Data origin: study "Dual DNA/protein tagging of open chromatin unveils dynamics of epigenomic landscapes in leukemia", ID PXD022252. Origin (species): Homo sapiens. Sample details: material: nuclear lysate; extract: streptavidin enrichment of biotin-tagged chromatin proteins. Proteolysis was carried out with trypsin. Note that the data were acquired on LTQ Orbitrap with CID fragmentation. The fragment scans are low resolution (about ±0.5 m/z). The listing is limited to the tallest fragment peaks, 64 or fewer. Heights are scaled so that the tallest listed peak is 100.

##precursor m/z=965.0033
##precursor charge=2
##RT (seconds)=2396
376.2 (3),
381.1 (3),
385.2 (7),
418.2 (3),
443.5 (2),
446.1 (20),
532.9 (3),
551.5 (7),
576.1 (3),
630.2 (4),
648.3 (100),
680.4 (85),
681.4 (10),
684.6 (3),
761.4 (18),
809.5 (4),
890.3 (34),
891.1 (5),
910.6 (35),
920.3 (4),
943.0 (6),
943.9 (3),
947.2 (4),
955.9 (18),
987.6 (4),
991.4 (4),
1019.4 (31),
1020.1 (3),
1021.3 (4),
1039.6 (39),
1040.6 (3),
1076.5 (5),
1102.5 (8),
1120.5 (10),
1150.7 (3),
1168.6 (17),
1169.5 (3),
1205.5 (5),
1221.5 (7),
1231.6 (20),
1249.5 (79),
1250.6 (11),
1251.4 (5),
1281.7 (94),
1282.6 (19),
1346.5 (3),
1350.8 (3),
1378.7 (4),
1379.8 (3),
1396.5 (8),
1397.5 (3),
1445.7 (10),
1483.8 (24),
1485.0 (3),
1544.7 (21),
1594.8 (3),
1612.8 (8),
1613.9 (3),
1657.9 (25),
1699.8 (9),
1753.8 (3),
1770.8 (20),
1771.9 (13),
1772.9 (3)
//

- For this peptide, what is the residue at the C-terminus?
  Arginine, R.

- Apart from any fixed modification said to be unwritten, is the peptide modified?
  Yes, this peptide carries a TMT 6/10/11-plex tag on the N-terminus.

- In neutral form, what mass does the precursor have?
  1927.992 Da, calculated as (m/z − 1.00728) × 2.

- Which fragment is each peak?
  b4 at 648.3, y11 at 1281.7, y6 at 680.4, b9 at 1249.5, y9 at 1039.6, y8 at 910.6, b6 at 890.3, b7 at 1019.4, b13 at 1657.9, y13 at 1483.8, b12 at 1544.7, b9-H2O at 1231.6, b2 at 446.1, y11 iso1 at 1282.6, precursor-H2O 2+ at 955.9, b5 at 761.4, y10 at 1168.6, b9 iso1 at 1250.6, b8 at 1120.5, y6 iso1 at 681.4, b11 at 1445.7, b8-H2O at 1102.5, y14 at 1612.8, y3 at 385.2, a9 at 1221.5, b4-H2O at 630.2, a7 at 991.4, y7 at 809.5, y12-H2O at 1378.7, y14-H2O at 1594.8, y10-H2O at 1150.7, y9 iso1 at 1040.6, y12-H2O iso1 at 1379.8, y10 iso1 at 1169.5, y14 iso1 at 1613.9, a2 at 418.2, b10 at 1346.5, y13 iso1 at 1485.0

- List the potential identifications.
  [TMT6plex]-SESDLEETEPVVIPR
Posterior probability: 0.99

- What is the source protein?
  DNA topoisomerase 2-beta (TOP2B, Q02880), residues 1342 to 1356.

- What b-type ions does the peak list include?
  b2, b4, b5, b6, b7, b8, b9, b10, b11, b12 and b13.

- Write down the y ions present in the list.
  y3, y6, y7, y8, y9, y10, y11, y13 and y14.

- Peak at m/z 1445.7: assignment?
  m/z 1445.7 is identified as b11, representing the first 11 residues (SESDLEETEPV), charge 1+.